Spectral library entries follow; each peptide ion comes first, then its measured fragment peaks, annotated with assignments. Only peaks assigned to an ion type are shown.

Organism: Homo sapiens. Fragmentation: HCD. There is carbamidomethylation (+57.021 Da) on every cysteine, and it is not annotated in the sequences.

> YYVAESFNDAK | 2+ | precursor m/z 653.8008
102.055 14 immonium E
120.081 11 immonium F
129.102 77 y1-H2O
130.087 6 y1-NH3
136.076 100 immonium Y
147.112 10 y1
200.139 8 y2-H2O
201.087 7 AE internal
218.149 8 y2
299.139 69 a2
327.134 30 b2
447.220 8 y4
594.291 7 y5
681.315 12 y6
810.359 8 y7
881.398 24 y8
980.468 20 y9
Match probability: 99%